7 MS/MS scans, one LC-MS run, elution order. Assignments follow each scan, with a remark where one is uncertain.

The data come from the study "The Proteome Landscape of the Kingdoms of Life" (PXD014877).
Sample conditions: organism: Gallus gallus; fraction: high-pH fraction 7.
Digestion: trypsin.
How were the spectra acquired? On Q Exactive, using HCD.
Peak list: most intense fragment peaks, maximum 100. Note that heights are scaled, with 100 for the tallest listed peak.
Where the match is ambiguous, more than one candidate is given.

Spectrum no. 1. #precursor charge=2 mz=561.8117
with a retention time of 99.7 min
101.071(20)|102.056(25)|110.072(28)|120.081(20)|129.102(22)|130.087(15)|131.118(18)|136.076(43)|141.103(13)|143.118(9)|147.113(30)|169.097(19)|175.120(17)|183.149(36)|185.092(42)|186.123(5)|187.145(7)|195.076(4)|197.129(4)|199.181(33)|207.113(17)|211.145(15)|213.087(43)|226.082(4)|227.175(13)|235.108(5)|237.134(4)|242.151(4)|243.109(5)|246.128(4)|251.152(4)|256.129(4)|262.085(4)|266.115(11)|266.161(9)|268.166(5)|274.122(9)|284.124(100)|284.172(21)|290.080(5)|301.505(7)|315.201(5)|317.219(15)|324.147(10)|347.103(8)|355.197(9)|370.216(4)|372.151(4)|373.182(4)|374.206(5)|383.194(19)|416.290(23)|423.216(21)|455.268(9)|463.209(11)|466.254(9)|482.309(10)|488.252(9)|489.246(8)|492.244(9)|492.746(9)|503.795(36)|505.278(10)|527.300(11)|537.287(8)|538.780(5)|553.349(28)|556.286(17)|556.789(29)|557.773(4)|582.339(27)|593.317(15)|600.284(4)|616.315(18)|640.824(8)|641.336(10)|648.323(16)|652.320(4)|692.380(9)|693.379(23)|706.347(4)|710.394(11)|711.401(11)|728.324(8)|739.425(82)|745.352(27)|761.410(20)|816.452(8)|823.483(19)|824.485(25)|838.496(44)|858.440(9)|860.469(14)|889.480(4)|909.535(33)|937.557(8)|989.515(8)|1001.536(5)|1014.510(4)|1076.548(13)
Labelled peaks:
* 284.124 = b3
* 739.425 = y6
* 838.496 = y7
* 213.087 = b2
* 185.092 = a2
* 503.795 = y9++
* 909.535 = y8
* 147.113 = y1
* 110.072 = imm(H)
* 553.349 = y5
* 416.290 = y4
* 129.102 = y1-H2O
* 423.216 = int. VWH
* 383.194 = b4
* 317.219 = y3
* 130.087 = y1-NH3
* 266.115 = b3-H2O
* 355.197 = a4
* 488.252 = b9++
* 455.268 = y8++
* 268.166 = int. PAV
* 256.129 = a3
* 195.076 = b2-H2O
* 370.216 = y6++
Best match: DPAVWHVGLK at M+1 (secure)
Modified residues: none | Molecular formula: C53H80N14O13 | Backbone bonds with an ion: 8 of 9

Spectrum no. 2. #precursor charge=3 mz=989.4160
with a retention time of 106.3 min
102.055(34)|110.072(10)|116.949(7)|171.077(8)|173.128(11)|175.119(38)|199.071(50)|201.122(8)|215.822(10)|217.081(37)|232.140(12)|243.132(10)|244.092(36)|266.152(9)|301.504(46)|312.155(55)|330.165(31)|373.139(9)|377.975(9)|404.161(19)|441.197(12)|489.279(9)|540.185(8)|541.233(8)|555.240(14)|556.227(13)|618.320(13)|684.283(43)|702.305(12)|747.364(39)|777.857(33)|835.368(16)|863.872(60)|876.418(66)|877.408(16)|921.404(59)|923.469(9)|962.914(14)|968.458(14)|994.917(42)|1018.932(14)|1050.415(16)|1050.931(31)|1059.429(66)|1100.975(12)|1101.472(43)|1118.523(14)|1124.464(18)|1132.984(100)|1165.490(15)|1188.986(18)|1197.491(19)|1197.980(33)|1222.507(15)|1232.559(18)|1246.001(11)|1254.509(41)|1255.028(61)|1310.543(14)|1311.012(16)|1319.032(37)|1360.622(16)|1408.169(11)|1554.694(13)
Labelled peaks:
* 876.418 = y7
* 863.872 = y15++
* 312.155 = b3-H2O
* 199.071 = b2-H2O
* 684.283 = b6-H2O
* 747.364 = y6
* 175.119 = y1
* 217.081 = b2
* 244.092 = int. EN
* 102.055 = a1
* 777.857 = y13++
* 330.165 = b3
* 1232.559 = y10
* 835.368 = y14++
* 1360.622 = y11
* 1050.415 = y18-NH3++
* 555.240 = b5-H2O
* 1118.523 = y9
* 618.320 = y5
* 1554.694 = y13
* 556.227 = b5-NH3
* 702.305 = b6
* 441.197 = b4-H2O
* 173.128 = int. SL-CO
* 110.072 = imm(H)
* 243.132 = int. LE
* 489.279 = y4
* 201.122 = int. SL
Best match: ESLENEFEM[Oxidation]NGN[Deamidated]GHQNEIEEETNVR at M+1 (probable)
Modified residues: oxidation on M9 and deamidation on N12 | Molecular formula: C119H181N35O52S | Backbone bonds with an ion: 14 of 24 | Source protein: Cell growth-regulating nucleolar protein (LYAR, A0A8V0Y4W0) | Location: 226-250

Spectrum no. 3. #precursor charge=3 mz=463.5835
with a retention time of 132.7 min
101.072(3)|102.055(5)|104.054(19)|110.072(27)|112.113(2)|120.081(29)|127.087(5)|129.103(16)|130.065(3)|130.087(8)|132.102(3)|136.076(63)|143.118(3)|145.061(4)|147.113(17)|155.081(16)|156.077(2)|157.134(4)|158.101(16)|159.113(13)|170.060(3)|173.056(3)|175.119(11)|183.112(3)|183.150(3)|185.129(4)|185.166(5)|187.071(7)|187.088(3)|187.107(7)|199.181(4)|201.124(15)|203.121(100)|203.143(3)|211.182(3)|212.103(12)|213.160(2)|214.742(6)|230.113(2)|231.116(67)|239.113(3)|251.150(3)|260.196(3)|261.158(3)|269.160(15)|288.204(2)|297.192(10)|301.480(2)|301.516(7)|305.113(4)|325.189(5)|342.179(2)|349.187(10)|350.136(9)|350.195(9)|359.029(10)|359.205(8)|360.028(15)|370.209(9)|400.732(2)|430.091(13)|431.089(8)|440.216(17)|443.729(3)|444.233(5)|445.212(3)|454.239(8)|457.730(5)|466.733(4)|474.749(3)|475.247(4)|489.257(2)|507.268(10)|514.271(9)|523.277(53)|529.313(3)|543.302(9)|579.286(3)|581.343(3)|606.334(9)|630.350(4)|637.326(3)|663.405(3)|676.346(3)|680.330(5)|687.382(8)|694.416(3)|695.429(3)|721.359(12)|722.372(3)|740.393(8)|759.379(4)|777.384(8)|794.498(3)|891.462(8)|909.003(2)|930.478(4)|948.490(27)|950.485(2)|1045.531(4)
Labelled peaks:
* 203.121 = a2
* 231.116 = b2
* 523.277 = y10++
* 948.490 = y9
* 110.072 = imm(H)
* 104.054 = imm(M)
* 440.216 = int. PGGID
* 155.081 = int. PG
* 269.160 = y2
* 721.359 = y6
* 212.103 = int. PGG
* 507.268 = y4
* 349.187 = y10+++
* 370.209 = y3
* 606.334 = y5
* 514.271 = y10-H2O++
* 891.462 = y8
* 127.087 = int. PG-CO
* 185.166 = int. VI-CO
* 325.189 = int. IPGG
* 1045.531 = y10
* 930.478 = y9-H2O
* 132.102 = y1
* 239.113 = int. HT
* 474.749 = y9++
* 251.150 = y2-H2O
* 489.257 = y4-H2O
* 213.160 = int. VI
Best match: MVIPGGIDVHTHL (secure)
Modified residues: none | Molecular formula: C62H101N17O17S | Precursor mass error: +0.3 ppm | Backbone bonds with an ion: 10 of 12 | Cleavage: one end was not made by the enzyme

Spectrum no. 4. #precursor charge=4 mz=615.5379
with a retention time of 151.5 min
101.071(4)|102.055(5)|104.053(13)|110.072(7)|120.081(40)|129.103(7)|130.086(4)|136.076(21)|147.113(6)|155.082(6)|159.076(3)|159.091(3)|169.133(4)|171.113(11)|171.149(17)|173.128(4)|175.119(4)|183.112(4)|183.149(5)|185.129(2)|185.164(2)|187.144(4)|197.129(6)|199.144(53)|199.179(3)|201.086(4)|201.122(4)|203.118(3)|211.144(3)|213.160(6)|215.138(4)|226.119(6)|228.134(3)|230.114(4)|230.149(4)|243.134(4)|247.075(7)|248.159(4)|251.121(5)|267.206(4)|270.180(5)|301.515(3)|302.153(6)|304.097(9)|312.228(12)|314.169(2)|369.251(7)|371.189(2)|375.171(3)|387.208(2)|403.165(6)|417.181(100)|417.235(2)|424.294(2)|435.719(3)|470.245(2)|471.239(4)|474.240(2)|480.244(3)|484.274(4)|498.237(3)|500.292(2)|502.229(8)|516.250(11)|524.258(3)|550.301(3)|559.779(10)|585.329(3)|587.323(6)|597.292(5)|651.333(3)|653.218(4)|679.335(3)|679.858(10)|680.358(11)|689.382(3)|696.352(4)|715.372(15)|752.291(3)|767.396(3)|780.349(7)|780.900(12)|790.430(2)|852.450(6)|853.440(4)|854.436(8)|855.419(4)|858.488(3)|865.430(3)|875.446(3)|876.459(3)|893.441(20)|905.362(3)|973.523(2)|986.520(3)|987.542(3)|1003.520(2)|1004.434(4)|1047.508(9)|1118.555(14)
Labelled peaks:
* 120.081 = imm(F)
* 136.076 = imm(Y)
* 715.372 = y12++
* 104.053 = imm(M)
* 780.900 = y13++
* 680.358 = y11++ 13C
* 679.858 = y11++
* 304.097 = b3
* 854.436 = y14++
* 247.075 = b2
* 129.103 = y1-H2O
* 110.072 = imm(H)
* 147.113 = y1
* 102.055 = imm(E)
* 653.218 = b6
* 230.149 = y2-H2O
* 248.159 = y2
* 130.086 = y1-NH3
* 752.291 = b7
Best match: MDGGEYVFMAGEFNHLK[Carbamidomethyl]EVTK (outside chance) / MDGGEYVFMAGEFNH[Carbamidomethyl]LKEVTK (outside chance)

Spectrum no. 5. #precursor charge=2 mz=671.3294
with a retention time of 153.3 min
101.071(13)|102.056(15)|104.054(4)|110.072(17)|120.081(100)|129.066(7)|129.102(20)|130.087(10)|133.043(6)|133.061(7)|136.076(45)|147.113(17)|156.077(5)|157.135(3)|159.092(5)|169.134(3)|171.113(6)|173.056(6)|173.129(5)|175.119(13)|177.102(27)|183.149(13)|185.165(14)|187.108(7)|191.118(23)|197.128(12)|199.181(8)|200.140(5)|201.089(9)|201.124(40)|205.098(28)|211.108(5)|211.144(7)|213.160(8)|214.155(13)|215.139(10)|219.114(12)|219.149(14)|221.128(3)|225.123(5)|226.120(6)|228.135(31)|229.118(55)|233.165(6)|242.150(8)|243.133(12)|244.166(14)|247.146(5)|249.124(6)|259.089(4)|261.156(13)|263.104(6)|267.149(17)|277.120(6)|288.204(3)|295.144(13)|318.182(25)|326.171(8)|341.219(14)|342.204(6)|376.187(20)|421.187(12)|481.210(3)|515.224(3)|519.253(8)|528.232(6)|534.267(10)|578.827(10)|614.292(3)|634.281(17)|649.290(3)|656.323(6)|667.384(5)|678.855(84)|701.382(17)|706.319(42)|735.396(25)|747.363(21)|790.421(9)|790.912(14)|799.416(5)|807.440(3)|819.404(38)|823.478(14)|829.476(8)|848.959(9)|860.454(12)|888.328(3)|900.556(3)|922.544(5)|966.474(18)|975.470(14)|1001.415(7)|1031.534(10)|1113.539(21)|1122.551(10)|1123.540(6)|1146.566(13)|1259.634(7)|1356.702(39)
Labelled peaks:
* 120.081 = imm(F)
* 229.118 = b2
* 706.319 = y6
* 201.124 = a2
* 819.404 = y7
* 318.182 = int. FLG
* 1113.539 = y9
* 129.102 = y1-H2O
* 376.187 = b3
* 966.474 = y8
* 147.113 = y1
* 261.156 = y2
* 421.187 = y3
* 534.267 = y4
* 130.087 = y1-NH3
* 133.043 = imm(C(cam))
* 211.108 = b2-H2O
Best match: VQ[Deamidated]FFLGDLC[Carbamidomethyl]NK (secure)
Modified residues: deamidation on Q2 and carbamidomethylation on C9 | Molecular formula: C61H92N14O18S | Precursor mass error: +0.6 ppm | Backbone bonds with an ion: 8 of 10 | Source protein: Sterol-4-alpha-carboxylate 3-dehydrogenase, decarboxylating (NSDHL, A0A8V0YP23) | Location: 50-60

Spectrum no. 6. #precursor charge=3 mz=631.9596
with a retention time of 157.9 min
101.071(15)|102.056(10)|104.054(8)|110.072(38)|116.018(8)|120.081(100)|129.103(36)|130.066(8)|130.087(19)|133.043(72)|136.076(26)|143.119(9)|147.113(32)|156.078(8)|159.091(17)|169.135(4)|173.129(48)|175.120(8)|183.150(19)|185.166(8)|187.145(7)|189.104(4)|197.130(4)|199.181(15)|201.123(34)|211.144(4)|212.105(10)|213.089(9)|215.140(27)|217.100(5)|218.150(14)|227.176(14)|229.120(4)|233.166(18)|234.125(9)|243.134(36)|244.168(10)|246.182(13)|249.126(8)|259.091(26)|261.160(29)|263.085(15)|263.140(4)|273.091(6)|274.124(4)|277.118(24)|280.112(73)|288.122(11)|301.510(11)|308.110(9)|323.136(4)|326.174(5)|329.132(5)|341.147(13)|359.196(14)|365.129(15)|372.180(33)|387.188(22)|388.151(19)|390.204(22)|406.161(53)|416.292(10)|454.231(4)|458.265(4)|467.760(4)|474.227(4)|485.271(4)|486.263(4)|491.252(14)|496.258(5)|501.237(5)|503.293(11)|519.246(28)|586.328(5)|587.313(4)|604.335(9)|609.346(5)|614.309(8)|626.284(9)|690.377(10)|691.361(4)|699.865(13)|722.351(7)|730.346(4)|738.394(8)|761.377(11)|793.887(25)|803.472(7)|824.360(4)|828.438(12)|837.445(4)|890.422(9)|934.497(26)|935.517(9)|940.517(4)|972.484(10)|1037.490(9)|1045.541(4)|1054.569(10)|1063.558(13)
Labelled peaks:
* 120.081 = imm(F)
* 280.112 = a2
* 133.043 = a1
* 110.072 = imm(H)
* 129.103 = y1-H2O
* 201.123 = y2-NH3
* 372.180 = int. LEE
* 147.113 = y1
* 793.887 = y14++
* 130.087 = y1-NH3
* 365.129 = b3
* 218.150 = y2
* 699.865 = y12++
* 1054.569 = y9
* 102.056 = imm(E)
* 690.377 = y6
* 626.284 = precursor-NH3+++
* 308.110 = b2
* 104.054 = imm(M)
* 803.472 = y7
* 691.361 = y12-NH3++
* 940.517 = y8
Best match: C[Carbamidomethyl]FGMC[Carbamidomethyl]AINHLEETLAK (secure)
Modified residues: carbamidomethylation on C1 and carbamidomethylation on C5 | Molecular formula: C80H128N22O25S3 | Precursor mass error: -0.7 ppm | Backbone bonds with an ion: 9 of 15 | Source protein: Maestro heat like repeat family member 1 (LOC101749352, A0A8V0YAY2) | Location: 852-867 | Cleavage: one end was not made by the enzyme

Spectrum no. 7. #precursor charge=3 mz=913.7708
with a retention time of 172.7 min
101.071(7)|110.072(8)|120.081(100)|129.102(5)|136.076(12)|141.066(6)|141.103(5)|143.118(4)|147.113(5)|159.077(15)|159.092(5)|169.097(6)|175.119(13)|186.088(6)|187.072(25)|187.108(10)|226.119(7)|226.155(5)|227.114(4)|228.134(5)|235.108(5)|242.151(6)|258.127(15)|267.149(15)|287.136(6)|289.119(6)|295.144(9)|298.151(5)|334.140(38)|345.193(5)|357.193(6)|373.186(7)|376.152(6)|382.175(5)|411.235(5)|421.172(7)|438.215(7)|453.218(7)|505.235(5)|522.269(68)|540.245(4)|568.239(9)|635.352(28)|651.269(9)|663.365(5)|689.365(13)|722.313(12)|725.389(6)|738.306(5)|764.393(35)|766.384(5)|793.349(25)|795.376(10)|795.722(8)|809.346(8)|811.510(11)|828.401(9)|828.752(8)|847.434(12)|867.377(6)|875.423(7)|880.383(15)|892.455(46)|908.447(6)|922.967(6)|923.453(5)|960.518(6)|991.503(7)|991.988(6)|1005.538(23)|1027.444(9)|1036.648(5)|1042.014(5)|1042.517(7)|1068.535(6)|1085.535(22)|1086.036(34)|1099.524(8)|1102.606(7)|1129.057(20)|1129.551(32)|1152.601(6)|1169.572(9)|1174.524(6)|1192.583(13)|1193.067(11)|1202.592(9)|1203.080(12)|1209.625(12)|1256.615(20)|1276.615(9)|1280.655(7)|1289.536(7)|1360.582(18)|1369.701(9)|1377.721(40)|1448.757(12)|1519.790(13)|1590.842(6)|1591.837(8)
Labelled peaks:
* 120.081 = imm(F)
* 522.269 = y4
* 892.455 = y7
* 1377.721 = y12
* 334.140 = b3
* 764.393 = y6
* 1086.036 = y20++ 13C
* 1129.551 = y21++ 13C
* 635.352 = y5
* 793.349 = b16++
* 187.072 = b2
* 1005.538 = y8
* 1085.535 = y20++
* 1129.057 = y21++
* 1360.582 = b13
* 267.149 = int. FF-CO
* 159.077 = a2
* 1519.790 = y14
* 175.119 = y1
* 689.365 = y12++
* 1448.757 = y13
* 136.076 = imm(Y)
* 1209.625 = y10
* 295.144 = int. FF
* 568.239 = b5
* 1202.592 = y22++
* 110.072 = imm(H)
* 1099.524 = b21-H2O++
* 1591.837 = y15 13C
* 438.215 = y7-NH3++
* 1289.536 = b12
* 1280.655 = y11
* 101.071 = imm(Q)
* 875.423 = y7-NH3
* 226.119 = int. PAG
* 373.186 = int. PAGF
* 242.151 = int. LQ
* 169.097 = int. AP
* 1152.601 = y9
* 1590.842 = y15
* 141.103 = int. AP-CO
* 505.235 = y4-NH3
* 235.108 = int. FS
* 382.175 = int. FFS
* 540.245 = a5
Best match: GEFFSPEESHAAAPAGFLQELPSYR at M+2 (secure)
Modified residues: none | Molecular formula: C125H177N31O39 | Backbone bonds with an ion: 17 of 24 | Source protein: Transmembrane channel-like protein 7 (Tmc7, Q5YCC5) | Location: 21-45